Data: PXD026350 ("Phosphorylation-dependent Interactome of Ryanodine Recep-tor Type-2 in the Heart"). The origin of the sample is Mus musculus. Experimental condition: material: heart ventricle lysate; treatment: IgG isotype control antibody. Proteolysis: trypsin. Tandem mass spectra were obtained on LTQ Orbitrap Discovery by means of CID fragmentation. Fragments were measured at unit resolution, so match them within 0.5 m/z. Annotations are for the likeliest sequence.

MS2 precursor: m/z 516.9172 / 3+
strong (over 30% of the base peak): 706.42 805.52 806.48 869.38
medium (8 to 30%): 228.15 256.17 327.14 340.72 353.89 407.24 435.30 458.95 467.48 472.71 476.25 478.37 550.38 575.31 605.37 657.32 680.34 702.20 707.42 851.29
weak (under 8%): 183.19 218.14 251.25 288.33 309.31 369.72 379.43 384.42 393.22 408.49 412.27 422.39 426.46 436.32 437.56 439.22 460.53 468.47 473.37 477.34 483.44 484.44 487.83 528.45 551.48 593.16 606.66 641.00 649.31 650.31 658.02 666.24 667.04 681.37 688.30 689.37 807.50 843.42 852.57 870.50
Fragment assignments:
mz,ion
218.14,y2
476.25,y4
605.37,y5
353.89,y6++
869.38,y7
435.30,y7++
251.25,b2
407.24,b4
680.34,b6
340.72,b6++
843.42,b7
422.39,b7++
472.71,b8++
702.20,b12++
657.32,b11-H2O++
706.42,y12++ or y6
477.34,y4 isotope
681.37,b6 isotope
870.50,y7 isotope
Top hit: HLVGVC[Propionamide]YTEEEAK
Match probability: 70%
Not ruled out: none
Precursor neutral mass: 1547.730 Da